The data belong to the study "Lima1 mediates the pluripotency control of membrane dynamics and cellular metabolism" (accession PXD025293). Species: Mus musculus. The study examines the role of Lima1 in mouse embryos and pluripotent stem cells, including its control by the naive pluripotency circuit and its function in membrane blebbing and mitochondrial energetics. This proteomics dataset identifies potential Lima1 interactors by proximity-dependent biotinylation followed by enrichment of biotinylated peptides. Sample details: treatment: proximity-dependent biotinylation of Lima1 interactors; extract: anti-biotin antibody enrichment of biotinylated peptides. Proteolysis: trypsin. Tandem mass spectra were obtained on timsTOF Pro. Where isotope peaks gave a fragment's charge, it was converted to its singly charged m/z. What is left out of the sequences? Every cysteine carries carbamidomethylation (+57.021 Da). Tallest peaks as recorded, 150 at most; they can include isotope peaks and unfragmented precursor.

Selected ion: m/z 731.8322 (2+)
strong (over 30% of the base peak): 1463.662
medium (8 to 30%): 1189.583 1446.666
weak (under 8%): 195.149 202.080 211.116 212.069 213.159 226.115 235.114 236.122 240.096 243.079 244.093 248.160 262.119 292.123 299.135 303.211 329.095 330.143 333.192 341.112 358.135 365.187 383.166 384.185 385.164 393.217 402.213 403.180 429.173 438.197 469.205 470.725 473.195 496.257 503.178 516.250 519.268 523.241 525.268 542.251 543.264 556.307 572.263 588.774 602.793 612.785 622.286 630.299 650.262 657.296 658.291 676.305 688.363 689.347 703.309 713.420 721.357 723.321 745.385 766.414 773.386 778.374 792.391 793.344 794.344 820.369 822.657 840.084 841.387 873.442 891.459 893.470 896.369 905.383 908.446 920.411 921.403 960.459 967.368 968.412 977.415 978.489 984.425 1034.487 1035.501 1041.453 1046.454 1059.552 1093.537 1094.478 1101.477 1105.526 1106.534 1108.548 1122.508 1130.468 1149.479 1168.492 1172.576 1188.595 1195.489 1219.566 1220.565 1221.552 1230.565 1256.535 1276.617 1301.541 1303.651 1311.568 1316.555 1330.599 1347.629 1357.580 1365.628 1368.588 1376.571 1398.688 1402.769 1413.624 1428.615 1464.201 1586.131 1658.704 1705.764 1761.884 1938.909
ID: DQNALQHCYWK
Match confidence: firm, 99%
Formula: C64H91N19O19S
Monoisotopic mass: 1461.6459 Da
Precursor error: +2.7 ppm
Backbone bonds with an ion: 9 of 10
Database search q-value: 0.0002
Precursor neutral mass: 1461.650 Da
Stretches of unproven order: H7-C8
Marked peaks:
- b2, 244.093
- a3, 330.143
- y2, 333.192
- b3-NH3, 341.112
- b3, 358.135
- b4, 429.173
- y3, 496.257
- b5, 542.251
- b10-NH3²⁺, 650.262
- parent-NH3²⁺, 723.321
- y5, 793.344
- y6, 921.403
- y7, 1034.487
- y8, 1105.526
- y8 iso1, 1106.534
- b9, 1130.468
- y9, 1219.566
- b10, 1316.555
- y10-NH3, 1330.599
- y10, 1347.629